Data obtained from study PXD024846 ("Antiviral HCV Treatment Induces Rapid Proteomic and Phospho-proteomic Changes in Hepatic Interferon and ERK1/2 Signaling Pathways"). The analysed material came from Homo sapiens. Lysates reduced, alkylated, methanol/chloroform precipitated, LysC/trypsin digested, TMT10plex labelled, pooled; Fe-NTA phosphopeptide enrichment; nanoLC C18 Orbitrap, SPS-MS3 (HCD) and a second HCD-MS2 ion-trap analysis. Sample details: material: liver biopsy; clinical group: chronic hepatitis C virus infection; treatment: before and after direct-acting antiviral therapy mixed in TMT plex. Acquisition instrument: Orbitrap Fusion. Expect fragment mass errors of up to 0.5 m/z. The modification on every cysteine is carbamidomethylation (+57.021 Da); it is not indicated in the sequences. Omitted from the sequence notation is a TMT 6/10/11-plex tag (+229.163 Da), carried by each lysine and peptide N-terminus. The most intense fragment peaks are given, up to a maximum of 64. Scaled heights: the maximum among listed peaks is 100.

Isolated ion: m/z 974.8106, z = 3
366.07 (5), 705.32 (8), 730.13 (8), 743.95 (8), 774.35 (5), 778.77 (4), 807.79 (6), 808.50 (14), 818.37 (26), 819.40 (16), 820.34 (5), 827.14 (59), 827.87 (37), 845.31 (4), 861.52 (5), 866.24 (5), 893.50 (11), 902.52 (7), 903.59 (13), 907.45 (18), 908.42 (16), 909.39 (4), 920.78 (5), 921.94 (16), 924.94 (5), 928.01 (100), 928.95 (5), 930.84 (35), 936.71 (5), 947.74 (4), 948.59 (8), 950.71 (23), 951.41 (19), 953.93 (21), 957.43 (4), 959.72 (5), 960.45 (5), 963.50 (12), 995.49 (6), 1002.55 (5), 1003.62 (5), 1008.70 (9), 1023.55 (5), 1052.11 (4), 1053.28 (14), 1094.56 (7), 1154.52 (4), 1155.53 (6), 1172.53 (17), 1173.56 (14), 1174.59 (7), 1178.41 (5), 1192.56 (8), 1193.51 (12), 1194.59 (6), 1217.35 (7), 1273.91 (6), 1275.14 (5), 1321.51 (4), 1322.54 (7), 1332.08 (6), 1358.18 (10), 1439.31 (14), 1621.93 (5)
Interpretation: AQLYLPSTS(+79.97)PPHEGLDGFAQELSR - 90%
Calculated monoisotopic mass: 2921.4163 Da
Bonds covered: 9 of 23
Precursor neutral mass: 2921.410 Da
Fragment ions:
| m/z | ion |
|---|---|
| 705.32 | b4 |
| 730.13 | y13 2+ |
| 818.37 | b5 |
| 819.40 | b5 M+1 |
| 827.14 | y15 2+ |
| 845.31 | b14-H3PO4 2+ |
| 861.52 | y16-H3PO4 2+ |
| 866.24 | b13 2+ |
| 907.45 | y8 |
| 950.71 | b15 2+ |
| 959.72 | b16-H3PO4 2+ |
| 995.49 | y18-H2O 2+ |
| 1002.55 | b7 |
| 1008.70 | b16 2+ |
| 1053.28 | y19 2+ |
| 1172.53 | b9-H3PO4 |
| 1173.56 | b9-H3PO4 M+1 |
| 1192.56 | y11 |
| 1321.51 | y12 |